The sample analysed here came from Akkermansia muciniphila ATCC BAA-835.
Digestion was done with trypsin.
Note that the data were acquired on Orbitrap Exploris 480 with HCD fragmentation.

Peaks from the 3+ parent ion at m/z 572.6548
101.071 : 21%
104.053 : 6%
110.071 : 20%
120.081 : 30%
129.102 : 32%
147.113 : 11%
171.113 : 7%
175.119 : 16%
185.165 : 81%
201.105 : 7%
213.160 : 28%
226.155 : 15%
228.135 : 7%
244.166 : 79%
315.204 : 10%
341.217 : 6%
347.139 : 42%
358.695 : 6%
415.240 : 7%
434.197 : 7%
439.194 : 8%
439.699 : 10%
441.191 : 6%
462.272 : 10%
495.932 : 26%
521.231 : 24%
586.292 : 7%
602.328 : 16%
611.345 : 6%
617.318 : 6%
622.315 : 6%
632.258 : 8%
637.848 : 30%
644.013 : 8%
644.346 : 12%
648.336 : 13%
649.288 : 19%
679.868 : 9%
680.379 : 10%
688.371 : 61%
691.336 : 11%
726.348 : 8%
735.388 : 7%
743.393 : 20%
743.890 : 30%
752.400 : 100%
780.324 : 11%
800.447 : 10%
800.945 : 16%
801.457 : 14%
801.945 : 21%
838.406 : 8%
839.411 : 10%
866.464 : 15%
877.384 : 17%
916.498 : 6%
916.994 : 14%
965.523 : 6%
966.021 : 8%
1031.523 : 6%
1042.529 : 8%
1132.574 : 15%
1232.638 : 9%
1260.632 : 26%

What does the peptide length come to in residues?
It has 16 residues.

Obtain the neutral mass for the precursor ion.
1714.943 Da, obtained as 3 × (m/z − 1.00728).

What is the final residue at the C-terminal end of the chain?
Lysine [K].

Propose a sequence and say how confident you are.
IVQTAGRTQLGEFAPK (confidence 0.99)

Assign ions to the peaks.
101.07 -> Imm-Q; 120.08 -> Imm-F; 129.10 -> y1-H2O; 147.11 -> y1; 171.11 -> internal LG; 185.17 -> a2; 213.16 -> b2; 226.16 -> y2-H2O; 228.14 -> internal VQ; 244.17 -> y2; 315.20 -> y3; 341.22 -> b3; 462.27 -> y4; 602.33 -> y11(2+); 637.85 -> y12(2+); 648.34 -> y6; 688.37 -> y13(2+); 743.39 -> y14-H2O(2+); 743.89 -> y14-NH3(2+); 752.40 -> y14(2+)

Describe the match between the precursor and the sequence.
The expected m/z is 572.6528, making the error +3.5 ppm.

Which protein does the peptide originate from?
Carboxymuconolactone decarboxylase (Amuc_1806, B2UN13), residues 6 to 21.

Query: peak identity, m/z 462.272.
m/z 462.272: y4, the last 4 residues (FAPK), charge 1+.

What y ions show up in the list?
y1, y2, y3, y4, y6, y11, y12, y13 and y14.